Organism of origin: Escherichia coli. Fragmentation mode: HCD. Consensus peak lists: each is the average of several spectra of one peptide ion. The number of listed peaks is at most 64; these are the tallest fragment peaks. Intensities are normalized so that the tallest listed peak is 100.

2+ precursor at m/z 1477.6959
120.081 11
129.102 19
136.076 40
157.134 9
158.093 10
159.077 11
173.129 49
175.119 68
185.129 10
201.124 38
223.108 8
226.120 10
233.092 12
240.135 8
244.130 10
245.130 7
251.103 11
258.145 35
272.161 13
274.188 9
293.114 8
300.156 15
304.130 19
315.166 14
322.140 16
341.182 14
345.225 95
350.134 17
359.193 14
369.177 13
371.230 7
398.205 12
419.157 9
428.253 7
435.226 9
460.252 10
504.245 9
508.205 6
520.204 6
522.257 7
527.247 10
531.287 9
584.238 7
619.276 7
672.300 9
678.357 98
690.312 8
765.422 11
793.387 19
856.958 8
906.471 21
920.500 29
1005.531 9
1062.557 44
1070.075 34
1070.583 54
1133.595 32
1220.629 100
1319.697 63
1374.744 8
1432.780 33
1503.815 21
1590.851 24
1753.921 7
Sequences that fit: {"APAM[+15.9949]M[+15.9949]AGHSLGEYSALVCAGVIDFADAVR": "fairly confident, 90%"}
Modifications: oxidation on M4 and oxidation on M5
Formula: C127H200N34O41S3
Calculated mass: 2953.3772 Da
From protein: Malonyl CoA-acyl carrier protein transacylase (fabD, P0AAI9)
Order not fixed by the main ion series: A1-A3, M4-C18
Fragment ions:
120.081: imm(F)
136.076: imm(Y)
158.093: y1-17
175.119: y1
240.135: b3
258.145: int SLG
272.161: int SAL
274.188: y2
300.156: int LGE
304.130: int YSA-18
322.140: int YSA
345.225: y3
350.134: int GEY
371.230: int SALV
435.226: int YSAL
460.252: y4
531.287: y5
678.357: y6
793.387: y7
906.471: y8
1005.531: y9
1062.557: y10
1133.595: y11